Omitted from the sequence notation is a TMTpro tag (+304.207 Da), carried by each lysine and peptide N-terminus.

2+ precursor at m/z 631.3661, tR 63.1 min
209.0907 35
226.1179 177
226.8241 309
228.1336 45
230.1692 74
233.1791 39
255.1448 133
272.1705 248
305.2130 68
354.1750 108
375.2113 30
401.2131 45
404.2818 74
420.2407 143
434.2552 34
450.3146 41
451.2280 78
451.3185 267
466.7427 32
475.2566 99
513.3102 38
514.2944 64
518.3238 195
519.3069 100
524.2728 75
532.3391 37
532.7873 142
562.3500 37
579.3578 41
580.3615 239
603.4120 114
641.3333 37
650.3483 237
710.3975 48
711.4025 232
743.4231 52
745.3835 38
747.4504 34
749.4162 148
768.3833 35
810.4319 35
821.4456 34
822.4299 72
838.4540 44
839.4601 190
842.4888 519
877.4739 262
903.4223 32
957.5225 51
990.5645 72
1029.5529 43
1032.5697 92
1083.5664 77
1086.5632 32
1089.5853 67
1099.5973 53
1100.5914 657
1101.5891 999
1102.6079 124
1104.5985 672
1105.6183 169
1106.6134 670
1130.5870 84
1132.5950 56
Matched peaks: 272.1705: y2, 513.3102: y4, 743.4231: y6, 842.4888: y7, 420.2407: b1, 519.3069: b2, 650.3483: b3, 749.4162: b4, 877.4739: b5, 990.5645: b6, 255.1448: y2-NH3, 305.2130: intact tag
Possible identities:
1. DVMVQIPR (confident)
Modifications: only the fixed ones
Formula: C49[13C]7H97N13[15N]2O15S
Calculated mass: 1260.7185 Da
Precursor error: -0.7 ppm
Explained intensity: 22%

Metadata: Proteolytic enzyme: trypsin. MS used: Orbitrap Fusion Lumos.